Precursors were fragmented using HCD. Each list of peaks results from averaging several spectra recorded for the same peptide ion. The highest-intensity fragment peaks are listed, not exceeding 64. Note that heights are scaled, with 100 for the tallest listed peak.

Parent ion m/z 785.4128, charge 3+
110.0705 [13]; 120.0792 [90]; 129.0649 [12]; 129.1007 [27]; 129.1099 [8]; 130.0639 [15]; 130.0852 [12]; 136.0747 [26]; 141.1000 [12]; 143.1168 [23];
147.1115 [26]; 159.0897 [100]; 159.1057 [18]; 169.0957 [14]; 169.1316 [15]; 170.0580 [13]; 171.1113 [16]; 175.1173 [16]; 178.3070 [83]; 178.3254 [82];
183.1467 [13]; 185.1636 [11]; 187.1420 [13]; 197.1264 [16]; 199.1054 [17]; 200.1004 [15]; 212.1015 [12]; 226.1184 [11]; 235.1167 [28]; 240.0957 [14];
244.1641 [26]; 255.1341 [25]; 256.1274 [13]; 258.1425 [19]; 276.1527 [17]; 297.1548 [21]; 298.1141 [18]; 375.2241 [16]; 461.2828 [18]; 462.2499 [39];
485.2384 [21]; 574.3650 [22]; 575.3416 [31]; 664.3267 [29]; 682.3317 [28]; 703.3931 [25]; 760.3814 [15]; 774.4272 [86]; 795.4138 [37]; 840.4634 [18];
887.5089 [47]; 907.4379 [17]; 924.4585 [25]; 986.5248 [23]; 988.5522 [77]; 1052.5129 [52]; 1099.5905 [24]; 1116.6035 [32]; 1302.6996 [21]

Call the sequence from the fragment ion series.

Neutral precursor mass: 2353.217 Da, from m/z 785.4128 at charge 3+.

Reading from the C-terminal end, the y series starts at water plus a proton (19.018):
y1 147.1115: +128.0937 = K
y2 276.1527: +129.0412 = E
y3 375.2241: +99.0714 = V
y4 462.2499: +87.0258 = S
y5 575.3416: +113.0917 = L/I
y6 703.3931: +128.0515 = Q
y7 774.4272: +71.0341 = A
y8 887.5089: +113.0817 = L/I
y9 988.5522: +101.0433 = T
y10 1116.6035: +128.0513 = Q
y11 1302.6996: +186.0961 = W
From the final y ion to the full peptide (MH+): 1051.52 = an unread stretch

b series, N-terminal end first, starting from the mass of a proton (1.007):
b2 199.1054: +198.0981 = a gap, perhaps P + T
b3 256.1274: +57.0220 = G
b 682.3317: +426.2043 = an unread stretch
b 795.4138: +113.0821 = L/I
b 924.4585: +129.0447 = E
b 1052.5129: +128.0544 = Q

So far the sequence reads <198.0981>G<426.2043>LEQWQTLAQLSVEK, with masses in place of the unread parts. Read L as L or I.

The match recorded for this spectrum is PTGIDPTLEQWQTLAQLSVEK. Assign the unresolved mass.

PT weighs 198.100, for the gap of 198.0981.
IDPT weighs 426.211, for the gap of 426.2043.
Whole peptide: calculated 2353.217 Da, measured 2353.217.

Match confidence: high, 99%
Fragment assignments:
y1-H2O	129.1007
y2-NH3++	130.0639
y1-NH3	130.0852
y1	147.1115
immonium W	159.0897
a2	171.1113
b2	199.1054
int AQ	200.1004
b3	256.1274
y2-H2O	258.1425
y2	276.1527
y3	375.2241
y4	462.2499
y5	575.3416
b7-H2O	664.3267
b7	682.3317
y6	703.3931
y7	774.4272
b8	795.4138
y8	887.5089
b9	924.4585
y9	988.5522
b10	1052.5129
y10-NH3	1099.5905
y10	1116.6035
y11	1302.6996